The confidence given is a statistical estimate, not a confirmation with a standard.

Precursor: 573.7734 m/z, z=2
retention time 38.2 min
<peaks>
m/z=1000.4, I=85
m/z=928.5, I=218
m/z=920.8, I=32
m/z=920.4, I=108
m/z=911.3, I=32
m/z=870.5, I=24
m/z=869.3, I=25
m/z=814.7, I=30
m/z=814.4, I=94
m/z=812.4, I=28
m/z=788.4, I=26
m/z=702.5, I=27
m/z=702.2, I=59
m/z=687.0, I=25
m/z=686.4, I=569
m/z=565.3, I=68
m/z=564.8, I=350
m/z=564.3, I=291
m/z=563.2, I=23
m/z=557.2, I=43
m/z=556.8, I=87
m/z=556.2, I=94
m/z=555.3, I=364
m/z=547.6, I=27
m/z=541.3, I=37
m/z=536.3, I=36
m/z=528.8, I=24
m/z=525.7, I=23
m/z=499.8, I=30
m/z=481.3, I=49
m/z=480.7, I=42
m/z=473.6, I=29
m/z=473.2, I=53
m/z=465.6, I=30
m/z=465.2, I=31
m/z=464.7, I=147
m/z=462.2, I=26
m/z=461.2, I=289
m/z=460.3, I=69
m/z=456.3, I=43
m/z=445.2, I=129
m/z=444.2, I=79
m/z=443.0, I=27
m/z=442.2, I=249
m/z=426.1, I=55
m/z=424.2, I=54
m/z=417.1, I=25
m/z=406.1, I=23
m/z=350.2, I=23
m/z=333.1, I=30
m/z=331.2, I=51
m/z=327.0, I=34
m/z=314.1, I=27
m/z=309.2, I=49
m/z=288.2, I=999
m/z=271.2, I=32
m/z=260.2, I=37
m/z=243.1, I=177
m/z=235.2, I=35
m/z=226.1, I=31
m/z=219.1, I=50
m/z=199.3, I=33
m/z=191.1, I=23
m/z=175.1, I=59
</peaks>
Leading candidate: SMNQPEEALK (confidence 99%)
Precursor mass error: -5.6 ppm
Intensity explained: 44%
Bond coverage: 7 of 9
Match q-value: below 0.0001
Source protein: PRP1 splicing factor N-terminal domain-containing protein (AB1Y20_001485, A0AB34K8T4)
Protein positions: 647-656
Observed mass: 1145.532 Da
Stretches of unproven order: S1-M2, P5-E6
Identified fragments: a2 at 191.1; b2 at 219.1; y2-NH3 at 243.1; y2 at 260.2; y3 at 331.2; b3 at 333.1; y4-H2O at 442.2; y4-H2O M+1 at 443.0; b4-NH3 at 444.2; y4 at 460.3; b4 at 461.2; b4 M+1 at 462.2; y8 2+ at 464.7; b5-NH3 at 541.3; prec-H2O 2+ at 564.8; y6 at 686.4; y7 at 814.4; b8-H2O at 869.3; y8 at 928.5; b9 at 1000.4

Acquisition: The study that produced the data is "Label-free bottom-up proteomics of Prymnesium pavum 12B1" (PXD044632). The sample was sourced from Prymnesium parvum. The sample: strain: 12B1; material: lyophilized cell pellet; extract: tryptic peptides (urea/SDS lysate). Protein digestion was performed with trypsin. Precursors were fragmented using CID; instrument: Orbitrap Fusion. Expect fragment mass errors of up to 0.5 m/z.